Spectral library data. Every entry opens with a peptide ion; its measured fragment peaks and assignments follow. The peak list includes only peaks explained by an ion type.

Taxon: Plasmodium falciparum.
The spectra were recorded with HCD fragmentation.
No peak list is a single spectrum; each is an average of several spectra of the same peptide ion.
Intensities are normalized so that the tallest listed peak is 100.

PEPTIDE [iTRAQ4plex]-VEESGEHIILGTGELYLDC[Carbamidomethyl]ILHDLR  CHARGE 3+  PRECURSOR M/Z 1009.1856
110.071 41.06 imm H
136.076 32.91 imm Y
145.108 18.93 tag ion
158.092 5.19 y1-NH3
175.119 23.86 y1
201.123 10.60 internal LD-CO
215.139 8.95 internal EL-CO
216.097 6.75 internal GTG
229.118 12.29 internal LD
243.133 9.11 internal EL
259.092 5.06 internal EE
288.203 32.93 y2
366.177 4.52 internal LHD
403.229 5.55 y3
456.712 100.00 b7++
502.263 6.02 b3
513.255 37.04 b8++
540.289 7.40 y4
569.797 14.58 b9++
626.337 8.53 b10++
653.370 8.36 y5
747.365 3.71 a6
775.358 38.31 b6
854.949 5.40 b15++
912.417 22.34 b7
926.486 15.04 y7
1025.496 8.25 b8
1041.510 10.69 y8
1138.583 3.43 b9
1154.596 10.14 y9
1251.665 3.20 b10
1317.665 9.23 y10
Confidence: secure

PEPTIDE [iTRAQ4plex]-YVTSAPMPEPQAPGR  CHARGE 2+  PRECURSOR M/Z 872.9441
101.071 5.05 imm Q
102.055 5.80 imm E
136.076 19.17 imm Y
145.109 53.86 tag ion
158.093 7.86 y1-NH3
175.120 77.12 y1
226.120 10.81 internal PQ
227.104 6.28 internal PE
232.141 9.02 y2
280.179 14.50 a1
297.157 9.89 internal PQA
308.174 60.93 b1
312.168 8.72 y3-NH3
329.195 16.87 y3
379.248 7.06 a2
400.232 9.67 y4
407.243 27.52 b2
490.281 25.28 b3-H2O
508.292 16.95 b3
523.254 10.97 internal PEPQA
577.313 29.85 b4-H2O
595.326 13.52 b4
608.318 9.95 y6-NH3
625.344 61.52 y6
648.349 32.80 b5-H2O
666.363 11.64 b5
851.442 28.62 y8
982.482 7.85 y9
1062.506 4.89 y10-NH3
1079.534 100.00 y10
1150.569 19.40 y11
1237.603 21.13 y12
1338.651 22.53 y13
1437.722 9.58 y14
Confidence: secure

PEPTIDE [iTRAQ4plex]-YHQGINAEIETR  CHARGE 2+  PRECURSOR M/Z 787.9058
110.071 29.47 imm H
145.109 29.35 tag ion
158.092 6.04 y1-NH3
175.119 23.38 y1
186.088 3.56 internal QG
259.140 7.13 y2-NH3
266.125 14.51 internal HQ
276.167 56.98 y2
280.178 7.60 a1
308.173 22.53 b1
315.131 3.07 internal NAE
323.147 2.48 internal HQG
405.209 7.81 y3
417.237 10.14 a2
429.223 5.01 b6++
436.230 3.89 internal HQGI
445.233 20.30 b2
464.742 5.01 b7++
501.269 2.96 y4-NH3
518.294 26.73 y4
529.263 9.76 b8++
545.296 5.03 a3
556.789 3.23 y10-H2O++
573.291 21.18 b3
630.312 14.33 b4
634.324 28.96 y11++
647.336 8.43 y5
715.401 6.16 a5
718.373 25.78 y6
743.396 9.55 b5
778.901 4.86 precursor-H2O++
779.394 14.45 precursor-NH3++
815.390 6.02 y7-NH3
832.417 32.35 y7
857.441 7.28 b6
928.478 5.65 b7
945.503 13.85 y8
985.497 3.37 y9-NH3
1002.523 100.00 y9
1057.521 9.74 b8
1112.572 7.53 y10-H2O
1113.556 18.54 y10-NH3
1130.582 56.25 y10
1170.606 3.56 b9
1250.618 4.04 y11-NH3
1267.641 41.50 y11
1299.648 3.82 b10
Confidence: secure

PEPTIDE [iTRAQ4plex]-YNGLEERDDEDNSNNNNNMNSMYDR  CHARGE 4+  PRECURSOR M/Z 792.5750
136.076 100.00 imm Y
145.108 65.52 tag ion
158.092 14.06 y1-NH3
175.119 97.74 y1
273.120 14.50 y2-NH3
280.178 9.81 a1
290.147 18.40 y2
308.174 14.12 b1
333.124 12.41 internal MNS
343.136 10.14 internal NNN
436.184 12.61 y3-NH3
453.211 38.20 y3
479.240 26.19 b3
561.273 16.29 b8++
564.326 15.71 a4
584.252 27.48 y4
592.323 19.05 b4
618.785 51.94 b9++
671.283 46.97 y5
683.305 17.49 b10++
721.366 15.26 b5
740.821 56.21 b11++
768.299 18.53 y6-NH3
785.325 58.40 y6
788.839 14.97 b12-H2O++
797.844 30.30 b12++
798.346 38.13 b12++ M+1
832.347 15.85 b13-H2O++
841.359 13.43 b13++
889.872 10.22 b14-NH3++
898.377 19.58 b14++
916.364 28.98 y7
946.893 10.01 b15-NH3++
955.403 10.28 b15++
1030.409 25.75 y8
Confidence: secure